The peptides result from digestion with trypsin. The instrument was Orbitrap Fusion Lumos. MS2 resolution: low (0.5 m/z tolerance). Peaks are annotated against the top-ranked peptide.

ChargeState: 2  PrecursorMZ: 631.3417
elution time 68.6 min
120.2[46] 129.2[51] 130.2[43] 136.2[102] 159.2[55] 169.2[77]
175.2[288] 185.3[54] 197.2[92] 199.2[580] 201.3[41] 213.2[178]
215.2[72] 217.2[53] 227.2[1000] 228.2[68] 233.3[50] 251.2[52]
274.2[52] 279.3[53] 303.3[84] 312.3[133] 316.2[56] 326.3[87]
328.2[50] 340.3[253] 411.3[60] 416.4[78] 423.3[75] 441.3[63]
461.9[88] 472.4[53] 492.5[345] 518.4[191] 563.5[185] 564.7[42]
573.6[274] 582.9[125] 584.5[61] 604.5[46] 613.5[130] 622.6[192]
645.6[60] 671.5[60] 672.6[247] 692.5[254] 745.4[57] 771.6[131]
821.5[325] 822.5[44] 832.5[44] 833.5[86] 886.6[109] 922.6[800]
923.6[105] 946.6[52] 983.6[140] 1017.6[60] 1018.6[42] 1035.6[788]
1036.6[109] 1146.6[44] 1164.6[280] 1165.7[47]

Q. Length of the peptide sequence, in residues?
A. Peptide length = 11 residues.

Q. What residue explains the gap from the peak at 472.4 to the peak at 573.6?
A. The gap is 101.2, which matches threonine (T), residue mass 101.0.

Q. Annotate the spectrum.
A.
492.5  y9++
175.2  y1
573.6  y5
672.6  y6
622.6  parent-H2O++
983.6  y9
771.6  y7
886.6  y8
833.5  a8
671.5  b6-H2O
279.3  b2
472.4  y4
946.6  a9
251.2  a2

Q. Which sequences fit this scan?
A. YDPDVVTAIIR
Estimated probability: 0.99

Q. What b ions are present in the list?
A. b2.

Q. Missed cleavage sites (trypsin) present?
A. No site was missed.